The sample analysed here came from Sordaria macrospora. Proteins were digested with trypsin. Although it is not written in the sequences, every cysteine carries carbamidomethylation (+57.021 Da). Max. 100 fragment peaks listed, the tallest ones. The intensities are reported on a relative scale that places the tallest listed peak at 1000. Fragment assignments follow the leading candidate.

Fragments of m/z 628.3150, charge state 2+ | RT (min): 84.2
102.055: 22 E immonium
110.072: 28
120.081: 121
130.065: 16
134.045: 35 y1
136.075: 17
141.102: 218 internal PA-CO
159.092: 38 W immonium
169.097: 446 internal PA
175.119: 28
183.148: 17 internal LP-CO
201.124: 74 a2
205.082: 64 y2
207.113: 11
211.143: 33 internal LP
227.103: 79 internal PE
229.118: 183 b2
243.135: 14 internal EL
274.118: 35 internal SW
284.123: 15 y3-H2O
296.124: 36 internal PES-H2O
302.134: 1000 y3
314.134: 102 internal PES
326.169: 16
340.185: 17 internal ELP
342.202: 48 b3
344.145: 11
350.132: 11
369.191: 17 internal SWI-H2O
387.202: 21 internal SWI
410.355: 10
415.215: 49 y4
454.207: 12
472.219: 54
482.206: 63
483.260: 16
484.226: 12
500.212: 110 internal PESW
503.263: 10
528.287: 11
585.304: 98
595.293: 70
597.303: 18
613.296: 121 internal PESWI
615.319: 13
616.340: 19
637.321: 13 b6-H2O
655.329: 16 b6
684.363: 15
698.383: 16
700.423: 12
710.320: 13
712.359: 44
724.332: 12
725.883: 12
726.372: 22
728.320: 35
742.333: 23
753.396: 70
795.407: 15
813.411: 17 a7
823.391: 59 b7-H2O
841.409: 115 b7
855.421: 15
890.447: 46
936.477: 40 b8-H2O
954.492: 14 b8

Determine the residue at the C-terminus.
Aspartate, D.

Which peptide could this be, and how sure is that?
VELPESWIPAD [0.99]

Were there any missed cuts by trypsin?
None were missed.

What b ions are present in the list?
b2, b3, b6, b7 and b8.

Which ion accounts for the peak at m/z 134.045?
m/z 134.045 is assigned as y1, that is, the last residue (D), charge 1+.